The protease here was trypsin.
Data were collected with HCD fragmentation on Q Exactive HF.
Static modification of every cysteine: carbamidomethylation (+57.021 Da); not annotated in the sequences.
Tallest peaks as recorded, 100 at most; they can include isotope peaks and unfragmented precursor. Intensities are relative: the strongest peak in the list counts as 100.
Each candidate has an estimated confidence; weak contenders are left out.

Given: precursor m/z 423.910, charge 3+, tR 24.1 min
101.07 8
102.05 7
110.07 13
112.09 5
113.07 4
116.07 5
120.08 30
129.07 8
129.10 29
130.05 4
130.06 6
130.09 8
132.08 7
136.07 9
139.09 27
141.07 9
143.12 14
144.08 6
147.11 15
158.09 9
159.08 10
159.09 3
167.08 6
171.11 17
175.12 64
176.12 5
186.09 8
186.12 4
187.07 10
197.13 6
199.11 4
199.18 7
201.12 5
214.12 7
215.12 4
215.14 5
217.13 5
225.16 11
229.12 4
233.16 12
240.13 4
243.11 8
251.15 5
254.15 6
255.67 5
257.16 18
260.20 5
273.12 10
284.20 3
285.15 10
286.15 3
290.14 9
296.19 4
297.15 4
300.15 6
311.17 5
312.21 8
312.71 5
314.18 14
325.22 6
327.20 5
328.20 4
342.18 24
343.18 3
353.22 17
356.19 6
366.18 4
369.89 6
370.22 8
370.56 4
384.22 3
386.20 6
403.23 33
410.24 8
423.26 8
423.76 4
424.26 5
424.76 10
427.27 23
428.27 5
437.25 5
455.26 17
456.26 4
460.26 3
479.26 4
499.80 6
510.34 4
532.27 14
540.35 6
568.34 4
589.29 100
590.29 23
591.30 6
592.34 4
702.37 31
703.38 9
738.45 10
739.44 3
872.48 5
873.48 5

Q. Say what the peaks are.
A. {"101.07": "a2", "102.05": "imm(E)", "112.09": "imm(R-NH3)", "129.07": "b2", "158.09": "a3", "175.12": "y1", "176.12": "y1 isotope", "186.09": "b3", "214.12": "int GGV", "257.16": "a4", "273.12": "y2-NH3", "284.20": "int IGI", "285.15": "b4", "290.14": "y2", "300.15": "int LGE", "327.20": "int GGVI", "386.20": "y3-NH3", "403.23": "y3", "427.27": "a6", "428.27": "a6 isotope", "437.25": "b6-H2O", "455.26": "b6", "456.26": "b6 isotope", "532.27": "y4", "540.35": "a7", "568.34": "b7", "589.29": "y5", "590.29": "y5 isotope", "591.30": "y5 2nd isotope", "702.37": "y6", "703.38": "y6 isotope", "738.45": "b9", "872.48": "y8", "873.48": "y8 isotope"}

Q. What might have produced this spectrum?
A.
1. AGGVIGILGELDR	99%

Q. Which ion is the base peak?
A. The signal at m/z 589.29 is annotated y5: the last 5 residues (GELDR), charge 1+.

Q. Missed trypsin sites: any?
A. Count: 0.

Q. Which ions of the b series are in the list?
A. b2, b3, b4, b6, b7 and b9.